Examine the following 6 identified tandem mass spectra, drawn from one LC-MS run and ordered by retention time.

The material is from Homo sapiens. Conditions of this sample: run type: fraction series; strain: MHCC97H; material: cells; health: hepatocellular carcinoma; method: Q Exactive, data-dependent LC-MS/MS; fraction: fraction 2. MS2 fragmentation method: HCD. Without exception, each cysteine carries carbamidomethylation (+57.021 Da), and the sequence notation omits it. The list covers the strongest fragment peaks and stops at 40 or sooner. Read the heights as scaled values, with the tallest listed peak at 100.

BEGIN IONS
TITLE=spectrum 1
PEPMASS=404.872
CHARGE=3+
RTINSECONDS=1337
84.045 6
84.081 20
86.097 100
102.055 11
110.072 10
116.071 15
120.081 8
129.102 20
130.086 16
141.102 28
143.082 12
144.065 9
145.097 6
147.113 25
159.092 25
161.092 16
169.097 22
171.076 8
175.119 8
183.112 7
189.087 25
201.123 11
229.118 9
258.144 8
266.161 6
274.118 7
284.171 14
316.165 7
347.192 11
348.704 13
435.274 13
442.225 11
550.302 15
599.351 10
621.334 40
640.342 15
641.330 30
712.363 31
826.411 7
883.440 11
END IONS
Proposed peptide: LDTGWNELHK (almost certain)
Chemical formula: C54H81N15O17 | Monoisotopic mass: 1211.5935 Da | From protein: Spectrin beta chain, non-erythrocytic 1 (SPTBN1, Q01082) | Species: Homo sapiens
Labelled peaks:
86.097	immonium L/I
147.113	y1
159.092	immonium W
129.102	y1-H2O
84.081	immonium K-NH3
130.086	y1-NH3
640.342	y5
284.171	y2
102.055	immonium E
883.440	y7
201.123	a2
442.225	y7^2
110.072	immonium H
229.118	b2
826.411	y6
266.161	y2-H2O
84.045	immonium E-H2O

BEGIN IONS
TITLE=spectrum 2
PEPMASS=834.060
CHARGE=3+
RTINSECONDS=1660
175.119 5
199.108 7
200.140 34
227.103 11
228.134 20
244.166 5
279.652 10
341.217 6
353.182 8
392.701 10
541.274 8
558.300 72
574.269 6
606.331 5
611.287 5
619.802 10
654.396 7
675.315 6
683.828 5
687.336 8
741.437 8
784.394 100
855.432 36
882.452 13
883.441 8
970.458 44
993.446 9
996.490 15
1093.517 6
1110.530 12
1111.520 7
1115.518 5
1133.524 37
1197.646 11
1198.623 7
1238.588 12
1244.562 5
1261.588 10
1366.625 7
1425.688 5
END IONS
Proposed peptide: NIIQHFENNQQYDAPEPGTQR with an M+1 precursor (highly likely)
Chemical formula: C107H159N33O37 | Monoisotopic mass: 2498.1575 Da | From protein: Rho guanine nucleotide exchange factor 11 (ARHGEF11, O15085) | Species: Homo sapiens
Labelled peaks:
784.394	y7
558.300	y5
970.458	y9
1133.524	y10
855.432	y8
200.140	a2
228.134	b2
996.490	b8
882.452	b7
1238.588	b10
1110.530	b9
227.103	int(PE)
1261.588	y11
619.802	b10^2
279.652	y5^2
392.701	y7^2
687.336	y6
541.274	y5-NH3
199.108	int(PE-CO)
341.217	b3
1093.517	b9-NH3
675.315	b11-NH3^2
683.828	b11^2
175.119	y1
606.331	b5
1244.562	y11-NH3
611.287	b10-NH3^2
1115.518	y10-H2O

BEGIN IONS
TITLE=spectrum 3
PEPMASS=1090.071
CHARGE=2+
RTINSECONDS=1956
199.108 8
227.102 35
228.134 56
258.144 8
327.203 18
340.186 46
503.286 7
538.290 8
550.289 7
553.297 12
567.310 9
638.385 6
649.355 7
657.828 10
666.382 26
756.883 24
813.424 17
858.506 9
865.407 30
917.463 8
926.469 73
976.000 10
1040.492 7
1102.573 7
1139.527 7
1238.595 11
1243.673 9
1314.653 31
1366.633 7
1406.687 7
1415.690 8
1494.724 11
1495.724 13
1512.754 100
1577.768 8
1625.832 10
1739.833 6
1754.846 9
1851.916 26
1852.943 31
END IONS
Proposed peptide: INVPELPTPDEDNKLEVQK with an M+1 precursor (highly likely)
Chemical formula: C95H156N24O34 | Monoisotopic mass: 2177.1216 Da | From protein: Centromere/kinetochore protein zw10 homolog (ZW10, O43264) | Species: Homo sapiens
Labelled peaks:
1512.754	y13
926.469	y16^2
228.134	b2
340.186	int(PEL)
227.102	int(PE)
1314.653	y11
1851.916	y16
666.382	b6
756.883	y13^2
327.203	b3
813.424	y14^2
1495.724	y13-NH3
553.297	b5
1494.724	y13-H2O
657.828	y11^2
976.000	y17^2
1625.832	y14
858.506	y7
917.463	y16-H2O^2
199.108	int(PT)
258.144	y2-NH3
538.290	int(PELPT)
1415.690	y12
1102.573	y9
649.355	b6-NH3
503.286	y4
638.385	a6

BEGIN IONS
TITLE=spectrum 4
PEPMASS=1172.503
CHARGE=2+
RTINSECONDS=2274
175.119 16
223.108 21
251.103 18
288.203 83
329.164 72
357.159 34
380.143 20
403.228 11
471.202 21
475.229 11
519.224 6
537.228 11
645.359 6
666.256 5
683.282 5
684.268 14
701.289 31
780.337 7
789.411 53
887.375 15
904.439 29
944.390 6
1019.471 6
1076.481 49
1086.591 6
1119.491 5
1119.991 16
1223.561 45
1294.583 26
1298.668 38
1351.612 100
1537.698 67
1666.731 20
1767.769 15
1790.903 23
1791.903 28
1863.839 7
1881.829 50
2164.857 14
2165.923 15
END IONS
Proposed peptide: [+42.0106]-M[+15.9949]CINTEWGAFGDDGSLEDIR (highly likely)
Chemical formula: C98H146N26O37S2 | Monoisotopic mass: 2342.9784 Da | From protein: Hexokinase-1 (HK1, P19367) | Species: Homo sapiens
Labelled peaks:
1351.612	y13
288.203	y2
1537.698	y14
789.411	y7
1881.829	y17
1076.481	y10
1223.561	y11
904.439	y8
1294.583	y12
1666.731	y15
175.119	y1
1767.769	y16
403.228	y3
1863.839	y17-H2O
1019.471	y9
645.359	y5

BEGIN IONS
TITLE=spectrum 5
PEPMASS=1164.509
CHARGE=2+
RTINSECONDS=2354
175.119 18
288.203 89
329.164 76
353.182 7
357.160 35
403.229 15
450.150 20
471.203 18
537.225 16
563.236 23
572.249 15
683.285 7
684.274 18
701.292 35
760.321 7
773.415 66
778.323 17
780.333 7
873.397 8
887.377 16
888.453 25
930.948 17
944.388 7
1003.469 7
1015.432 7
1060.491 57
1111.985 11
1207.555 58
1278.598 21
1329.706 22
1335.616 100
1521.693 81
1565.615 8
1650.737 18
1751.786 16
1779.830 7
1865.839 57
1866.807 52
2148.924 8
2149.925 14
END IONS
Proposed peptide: [+42.0106]-M[+15.9949]CINTEWGAFGDDGALEDIR (highly likely)
Chemical formula: C98H146N26O36S2 | Monoisotopic mass: 2326.9834 Da | From protein: Hexokinase HKDC1 (HKDC1, Q2TB90) | Species: Homo sapiens
Labelled peaks:
1335.616	y13
288.203	y2
1521.693	y14
773.415	y7
1207.555	y11
1060.491	y10
1865.839	y17
1278.598	y12
175.119	y1
1650.737	y15
1751.786	y16
403.229	y3
1003.469	y9

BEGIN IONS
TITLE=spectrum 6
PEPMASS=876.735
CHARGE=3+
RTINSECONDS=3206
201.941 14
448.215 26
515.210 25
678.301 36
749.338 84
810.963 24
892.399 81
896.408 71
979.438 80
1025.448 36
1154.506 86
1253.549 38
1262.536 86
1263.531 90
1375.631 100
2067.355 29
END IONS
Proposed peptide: [-17.0265]-QLCAEHGISPEGIVEEFATEGTDR (highly likely)
Chemical formula: C111H170N30O42S | Monoisotopic mass: 2627.1810 Da
Labelled peaks:
1375.631	b13
1263.531	b12 isotope
1154.506	y10
1262.536	b12
749.338	y7
892.399	b8
979.438	b9
896.408	y8
1253.549	y11
1025.448	y9
678.301	y6
448.215	y4